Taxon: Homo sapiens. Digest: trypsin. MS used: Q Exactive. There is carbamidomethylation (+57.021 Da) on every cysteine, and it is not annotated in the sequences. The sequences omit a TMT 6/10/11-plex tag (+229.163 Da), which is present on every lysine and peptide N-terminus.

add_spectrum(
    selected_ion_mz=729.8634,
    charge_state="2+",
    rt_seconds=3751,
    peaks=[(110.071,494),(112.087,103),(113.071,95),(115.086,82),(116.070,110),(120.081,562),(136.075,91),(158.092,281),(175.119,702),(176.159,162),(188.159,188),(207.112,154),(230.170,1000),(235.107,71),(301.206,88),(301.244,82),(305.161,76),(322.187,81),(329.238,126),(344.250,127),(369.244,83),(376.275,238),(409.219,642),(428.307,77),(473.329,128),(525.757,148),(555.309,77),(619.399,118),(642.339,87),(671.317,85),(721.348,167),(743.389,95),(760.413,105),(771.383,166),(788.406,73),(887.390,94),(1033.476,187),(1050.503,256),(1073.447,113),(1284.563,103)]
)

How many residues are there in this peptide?
10 amino acid residues.

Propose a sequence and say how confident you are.
RGESEFDSFR
Assignment confidence: confident

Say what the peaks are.
175.119 is y1, 322.187 is y2, 409.219 is y3, 671.317 is y5, 887.390 is y7, 1073.447 is y9, 788.406 is b5, 1050.503 is b7, 525.757 is b7 2+, 158.092 is y1-NH3, 305.161 is y2-NH3, 555.309 is b3-NH3, 642.339 is b4-NH3, 771.383 is b5-NH3, 1033.476 is b7-NH3, 760.413 is a5, 721.348 is p-NH3 2+, 207.112 is SF-CO internal, 235.107 is SF internal, 112.087 is imm. R-NH3, 120.081 is imm. F, 230.170 is whole tag

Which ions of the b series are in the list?
b5 and b7.

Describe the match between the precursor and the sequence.
The calculated m/z equals 729.8624; accordingly, the error equals +1.4 ppm.